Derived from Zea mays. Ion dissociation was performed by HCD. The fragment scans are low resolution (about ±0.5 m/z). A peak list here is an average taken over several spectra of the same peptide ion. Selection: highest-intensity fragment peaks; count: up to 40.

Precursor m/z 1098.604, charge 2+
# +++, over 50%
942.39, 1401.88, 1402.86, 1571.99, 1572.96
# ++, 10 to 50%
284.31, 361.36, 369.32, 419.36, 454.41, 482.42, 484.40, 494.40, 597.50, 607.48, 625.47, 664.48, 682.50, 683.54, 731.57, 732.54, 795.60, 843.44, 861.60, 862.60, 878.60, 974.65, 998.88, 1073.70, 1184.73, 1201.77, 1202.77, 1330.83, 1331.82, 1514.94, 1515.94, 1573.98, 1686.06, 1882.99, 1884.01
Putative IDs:
1. AELPTIGLAEQVIEELETLK: 99%
PTMs: none | Molecular formula: C98H166N22O34 | Intensity explained: 85% | Backbone bonds with an ion: 12 of 19 | Stretches of unproven order: A1-E2, P4-I6, E15-E17, T18-K20
Labelled peaks:
ion	m/z
y3	361.36
a5	484.40
b5-H2O	494.40
a6	597.50
b6-H2O	607.48
b6	625.47
b7-H2O	664.48
b7	682.50
b7 isotope	683.54
y6	732.54
b8	795.60
y15(2+) or y7-H2O	843.44
y7	861.60
y7 isotope	862.60
y17(2+)	942.39
y8	974.65
y18(2+)	998.88
y9	1073.70
y10-NH3	1184.73
y10	1201.77
y10 isotope	1202.77
y11	1330.83
y11 isotope	1331.82
y12	1401.88
y12 isotope	1402.86
y13	1514.94
y13 isotope	1515.94
y14	1571.99
y14 isotope	1572.96
y17	1882.99
y17 isotope	1884.01